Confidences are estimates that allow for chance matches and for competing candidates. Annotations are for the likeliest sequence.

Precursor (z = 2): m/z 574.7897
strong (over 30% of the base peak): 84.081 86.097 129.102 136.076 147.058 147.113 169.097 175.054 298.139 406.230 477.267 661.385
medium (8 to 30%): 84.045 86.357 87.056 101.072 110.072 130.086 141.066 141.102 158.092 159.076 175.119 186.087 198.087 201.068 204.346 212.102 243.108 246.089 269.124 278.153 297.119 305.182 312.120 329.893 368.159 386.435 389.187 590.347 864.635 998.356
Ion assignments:
147.113,y1
305.182,y3
406.230,y4
477.267,y5
590.347,y6
661.385,y7
175.054,b2
246.089,b3
129.102,y1-H2O
130.086,y1-NH3
147.058,a2
243.108,internal-ANG
84.081,imm. K-NH3
86.097,imm. L/I
87.056,imm. N
Peptide: ACANGAALATGTK - 99%
Modified residues: none
Elemental formula: C46H81N15O17S
Calculated monoisotopic mass: 1147.5656 Da
Precursor error: -0.6 ppm
Bonds covered: 8 of 12
Protein's organism: Priestia megaterium
Order taken from the database: A1-C2, N4-A6, G11-T12

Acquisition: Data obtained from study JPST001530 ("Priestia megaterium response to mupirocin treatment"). Material from Priestia megaterium NBRC 15308 = ATCC 14581 was analysed. Sample details: strain: NBRC 15308 (ATCC 14581). Protease used: trypsin. The instrument in this experiment was Q Exactive.